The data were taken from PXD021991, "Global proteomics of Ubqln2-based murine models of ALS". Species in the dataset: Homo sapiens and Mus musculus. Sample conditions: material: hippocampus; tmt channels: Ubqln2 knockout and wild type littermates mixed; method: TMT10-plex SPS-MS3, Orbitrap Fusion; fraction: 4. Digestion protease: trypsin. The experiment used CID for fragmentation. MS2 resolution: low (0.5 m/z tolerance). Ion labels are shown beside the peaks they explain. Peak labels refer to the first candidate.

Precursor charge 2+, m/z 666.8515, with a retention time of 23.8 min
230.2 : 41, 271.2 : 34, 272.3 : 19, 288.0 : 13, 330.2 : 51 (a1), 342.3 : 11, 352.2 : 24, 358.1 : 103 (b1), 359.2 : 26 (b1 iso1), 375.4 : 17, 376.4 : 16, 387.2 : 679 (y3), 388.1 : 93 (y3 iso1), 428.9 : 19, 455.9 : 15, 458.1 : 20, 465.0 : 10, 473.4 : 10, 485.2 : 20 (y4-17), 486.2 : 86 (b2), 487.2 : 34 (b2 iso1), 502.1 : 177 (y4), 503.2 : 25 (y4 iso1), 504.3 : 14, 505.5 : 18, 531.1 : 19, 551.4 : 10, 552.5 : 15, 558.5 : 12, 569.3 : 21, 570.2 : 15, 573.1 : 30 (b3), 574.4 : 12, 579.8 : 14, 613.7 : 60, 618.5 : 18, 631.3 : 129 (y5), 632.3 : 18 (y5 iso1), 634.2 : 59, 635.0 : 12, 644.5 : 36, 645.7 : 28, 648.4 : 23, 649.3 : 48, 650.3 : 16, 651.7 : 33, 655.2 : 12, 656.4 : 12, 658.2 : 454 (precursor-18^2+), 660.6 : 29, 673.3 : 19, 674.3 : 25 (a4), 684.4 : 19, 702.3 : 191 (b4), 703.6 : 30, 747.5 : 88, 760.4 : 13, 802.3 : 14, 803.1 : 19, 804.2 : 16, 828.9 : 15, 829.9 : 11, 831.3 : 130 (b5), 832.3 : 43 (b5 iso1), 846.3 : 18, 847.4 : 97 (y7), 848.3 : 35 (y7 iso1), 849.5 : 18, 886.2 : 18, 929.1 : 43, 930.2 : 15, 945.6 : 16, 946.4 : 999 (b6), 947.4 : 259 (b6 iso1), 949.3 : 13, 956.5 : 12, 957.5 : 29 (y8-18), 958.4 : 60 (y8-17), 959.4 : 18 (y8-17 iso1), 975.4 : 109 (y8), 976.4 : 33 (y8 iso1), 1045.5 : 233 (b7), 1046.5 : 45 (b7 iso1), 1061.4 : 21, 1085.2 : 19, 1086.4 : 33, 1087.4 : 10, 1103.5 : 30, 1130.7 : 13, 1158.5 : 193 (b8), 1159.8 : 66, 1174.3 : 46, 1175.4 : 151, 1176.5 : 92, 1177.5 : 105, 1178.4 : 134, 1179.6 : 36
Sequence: [TMT6plex]-QQSEEDVLR - 99%
Molecular formula: C52[13C]4H94N15[15N]O21
Intensity explained: 70%
Neutral mass: 1331.688 Da
Order taken from the database: none